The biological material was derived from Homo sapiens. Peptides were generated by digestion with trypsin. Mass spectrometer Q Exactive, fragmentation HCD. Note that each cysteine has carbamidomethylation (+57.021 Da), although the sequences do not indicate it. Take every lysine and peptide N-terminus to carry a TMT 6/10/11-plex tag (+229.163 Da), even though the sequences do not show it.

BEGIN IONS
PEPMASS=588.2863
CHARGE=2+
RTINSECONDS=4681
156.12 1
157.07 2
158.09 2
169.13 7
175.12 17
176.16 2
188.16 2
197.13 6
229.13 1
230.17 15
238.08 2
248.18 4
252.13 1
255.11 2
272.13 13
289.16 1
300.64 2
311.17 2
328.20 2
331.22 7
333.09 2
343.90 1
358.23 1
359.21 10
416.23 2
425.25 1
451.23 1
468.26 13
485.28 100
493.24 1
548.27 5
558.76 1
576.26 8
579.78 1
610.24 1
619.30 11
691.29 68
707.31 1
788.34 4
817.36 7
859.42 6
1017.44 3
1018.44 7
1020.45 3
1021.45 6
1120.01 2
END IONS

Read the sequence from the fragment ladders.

Precursor m/z 588.2863, charge 2+, neutral mass 1174.558 Da.

Starting from water plus a proton (19.018), the y series reads from the C-terminus:
y1 175.12: +156.10 = R
y2 289.16: +114.04 = N
y4 485.28: +196.12 = tentatively P + V, order unknown
y? 817.36: +332.08 = residues not identified by this step
Last y -> MH+ (whole peptide): 358.21 = E with the terminal +229.16

We read the b series from the N-terminus, starting from a proton (1.007):
b1 359.21: +358.20 = E with the terminal +229.16
b2 416.23: +57.02 = G
b3 576.26: +160.03 = C(+57.02)
b4 691.29: +115.03 = D
b5 788.34: +97.05 = P
From the final b ion to the full peptide (MH+, water subtracted): 369.21 = residues not identified by this step

b 788.34 plus y 289.16 differs from the neutral mass plus two protons by 99.07 = V

The spectrum is assigned to EGCDPVNR, calculated mass 1174.560 Da.

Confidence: 99%
Peak assignments:
mz,ion
485.28,y4+
691.29,b4+
175.12,y1+
230.17,tag ion
272.13,y2-NH3+
468.26,y4-NH3+
359.21,b1+
576.26,b3+
331.22,a1+
169.13,internal-PV-CO
817.36,y7+
197.13,internal-PV
548.27,a3+
788.34,b5+
158.09,y1-NH3+
416.23,b2+
311.17,internal-PVN
333.09,internal-GCD
289.16,y2+
579.78,prec-NH3++